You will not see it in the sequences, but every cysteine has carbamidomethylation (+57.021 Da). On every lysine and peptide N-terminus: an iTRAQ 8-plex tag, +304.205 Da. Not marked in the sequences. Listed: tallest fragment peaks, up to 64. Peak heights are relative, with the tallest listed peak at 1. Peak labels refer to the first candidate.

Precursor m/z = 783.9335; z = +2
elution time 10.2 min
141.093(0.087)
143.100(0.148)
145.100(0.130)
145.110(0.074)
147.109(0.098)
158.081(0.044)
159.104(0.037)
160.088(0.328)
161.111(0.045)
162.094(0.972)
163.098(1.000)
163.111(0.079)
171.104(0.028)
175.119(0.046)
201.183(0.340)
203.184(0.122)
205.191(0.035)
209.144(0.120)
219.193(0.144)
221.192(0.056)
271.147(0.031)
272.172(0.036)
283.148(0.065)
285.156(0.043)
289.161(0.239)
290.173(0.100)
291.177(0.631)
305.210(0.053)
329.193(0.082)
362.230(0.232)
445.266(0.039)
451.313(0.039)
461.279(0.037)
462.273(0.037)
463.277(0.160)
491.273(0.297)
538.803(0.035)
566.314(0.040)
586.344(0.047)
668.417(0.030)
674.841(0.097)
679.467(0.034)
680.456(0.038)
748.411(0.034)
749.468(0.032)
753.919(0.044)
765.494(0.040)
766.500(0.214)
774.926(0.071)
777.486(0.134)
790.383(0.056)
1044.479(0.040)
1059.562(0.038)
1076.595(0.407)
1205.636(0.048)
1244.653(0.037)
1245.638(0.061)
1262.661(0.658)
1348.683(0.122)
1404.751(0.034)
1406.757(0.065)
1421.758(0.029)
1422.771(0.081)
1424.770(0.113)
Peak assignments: no assignments
Ranked matches: no confident match
Observed mass: 1565.852 Da

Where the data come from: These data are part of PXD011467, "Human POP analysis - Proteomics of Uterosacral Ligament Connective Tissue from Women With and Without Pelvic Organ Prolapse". Organism: Homo sapiens. Recorded for this sample: material: uterosacral ligament connective tissue. Peptides were generated by digestion with trypsin. MS/MS acquired on Q Exactive.